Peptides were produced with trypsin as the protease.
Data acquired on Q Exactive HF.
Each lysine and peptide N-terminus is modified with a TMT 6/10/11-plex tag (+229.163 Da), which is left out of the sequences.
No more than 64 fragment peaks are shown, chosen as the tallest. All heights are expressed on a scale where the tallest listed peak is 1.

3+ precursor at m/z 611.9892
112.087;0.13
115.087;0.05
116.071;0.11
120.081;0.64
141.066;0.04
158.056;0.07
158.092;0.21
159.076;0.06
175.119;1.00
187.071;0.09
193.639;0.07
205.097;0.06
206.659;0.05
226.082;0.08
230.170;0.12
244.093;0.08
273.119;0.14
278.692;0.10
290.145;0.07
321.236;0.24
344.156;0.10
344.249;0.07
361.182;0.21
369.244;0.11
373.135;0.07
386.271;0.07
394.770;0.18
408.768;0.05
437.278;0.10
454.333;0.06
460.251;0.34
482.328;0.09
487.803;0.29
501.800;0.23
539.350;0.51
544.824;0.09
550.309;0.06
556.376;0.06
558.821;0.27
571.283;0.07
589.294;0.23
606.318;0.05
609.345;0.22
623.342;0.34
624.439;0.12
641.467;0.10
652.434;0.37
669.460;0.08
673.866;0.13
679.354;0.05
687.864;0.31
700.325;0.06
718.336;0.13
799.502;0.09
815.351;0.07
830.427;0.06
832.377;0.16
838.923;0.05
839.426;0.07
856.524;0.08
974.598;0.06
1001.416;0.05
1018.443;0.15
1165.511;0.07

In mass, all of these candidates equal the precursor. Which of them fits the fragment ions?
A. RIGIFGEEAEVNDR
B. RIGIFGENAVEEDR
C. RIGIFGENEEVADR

RIGIFGENEEVADR, option C.

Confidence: secure, 99%
Marked peaks: 175.12 (y1), 120.08 (immonium F), 539.35 (b3-NH3), 652.43 (b4-NH3), 623.34 (b9++), 460.25 (y4), 687.86 (b10++), 558.82 (b8++), 589.29 (y5), 501.80 (b7++), 361.18 (y3), 158.09 (y1-NH3), 832.38 (y7), 1018.44 (y9), 273.12 (y2-NH3), 112.09 (immonium R-NH3), 718.34 (y6), 230.17 (intact tag), 278.69 (b3++), 437.28 (b6++), 641.47 (a4), 344.16 (y3-NH3), 799.50 (b5-NH3), 482.33 (b2-NH3), 187.07 (int(GE)), 226.08 (int(EN-H2O)), 244.09 (int(EN)), 669.46 (b4), 856.52 (b6-NH3), 571.28 (y5-H2O), 193.64 (b1++), 815.35 (y7-NH3), 386.27 (b1), 1165.51 (y10), 290.15 (y2), 373.14 (int(ENE)), 700.33 (y6-H2O), 205.10 (int(FG)), 830.43 (b13++), 550.31 (b8-NH3++), 556.38 (b3), 159.08 (int(GE-CO)), 606.32 (precursor-NH3+++), 408.77 (b5++), 1001.42 (y9-NH3), 679.35 (b10-NH3++)